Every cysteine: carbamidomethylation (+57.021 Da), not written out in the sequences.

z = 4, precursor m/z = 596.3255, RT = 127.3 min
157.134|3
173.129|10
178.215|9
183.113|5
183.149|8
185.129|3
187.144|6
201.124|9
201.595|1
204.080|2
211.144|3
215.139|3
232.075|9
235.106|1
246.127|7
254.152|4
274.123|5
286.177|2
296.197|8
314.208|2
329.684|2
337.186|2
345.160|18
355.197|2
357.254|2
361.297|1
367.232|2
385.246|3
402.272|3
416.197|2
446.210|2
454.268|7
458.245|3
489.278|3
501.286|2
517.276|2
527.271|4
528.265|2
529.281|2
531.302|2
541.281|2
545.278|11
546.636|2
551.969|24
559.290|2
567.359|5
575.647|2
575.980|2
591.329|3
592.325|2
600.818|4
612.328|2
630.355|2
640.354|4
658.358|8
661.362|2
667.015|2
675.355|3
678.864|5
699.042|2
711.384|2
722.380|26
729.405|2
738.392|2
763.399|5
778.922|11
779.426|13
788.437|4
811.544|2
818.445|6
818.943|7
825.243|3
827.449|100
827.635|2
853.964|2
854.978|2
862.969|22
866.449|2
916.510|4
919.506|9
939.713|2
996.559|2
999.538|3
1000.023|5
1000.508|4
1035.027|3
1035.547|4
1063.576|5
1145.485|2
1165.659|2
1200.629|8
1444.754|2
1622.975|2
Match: VTLACLAPLSGVHFQLWRGEK
Chance of being right: 99%
PTMs: only the fixed ones
Precursor error: +2.1 ppm
Matched intensity: 80%
Bonds covered: 15 of 20
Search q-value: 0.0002
Order not shown by the fragments: V1-T2, G11-V12, R18-K21
Annotation: int. LA-CO at 157.134; a2 at 173.129; b2-H2O at 183.113; int. PL-CO at 183.149; int. LA at 185.129; int. TL-CO at 187.144; b2 at 201.124; int. AC-CO at 204.080; int. PL at 211.144; int. TL at 215.139; int. AC at 232.075; int. CL-CO at 246.127; int. CL at 274.123; int. TLA at 286.177; b3-H2O at 296.197; b3 at 314.208; int. LAC at 345.160; y8+++ at 355.197; a4 at 357.254; b4-H2O at 367.232; b4 at 385.246; int. ACLA at 416.197; int. TLAC at 446.210; int. PLSGV at 454.268; int. LACL at 458.245; y4 at 489.278; b5-H2O at 527.271; b5 at 545.278; y14+++ at 551.969; y15+++ at 575.647; y15+++ iso1 at 575.980; int. PLSGVH at 591.329; y9++ at 600.818; b6-H2O at 640.354; b6 at 658.358; y5 at 675.355; y11++ at 678.864; b7-H2O at 711.384; y12++ at 722.380; b7 at 729.405; y13++ at 778.922; y13++ iso1 at 779.426; y6 at 788.437; y14-H2O++ at 818.445; y14-NH3++ at 818.943; y14++ at 827.449; y15-H2O++ at 853.964; y15++ at 862.969; y7 at 916.510; y16++ at 919.506; y8 at 1063.576; y9 at 1200.629

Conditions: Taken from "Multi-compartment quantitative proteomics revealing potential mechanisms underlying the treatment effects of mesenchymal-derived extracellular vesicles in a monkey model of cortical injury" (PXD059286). Sampled organism(s): Macaca mulatta. Recorded for this sample: material: depleted plasma; health: cortical injury of primary motor cortex; time: 14 days after injury (before second infusion). For digestion, trypsin was used. The instrument was Orbitrap Fusion Lumos, and the fragmentation method was HCD.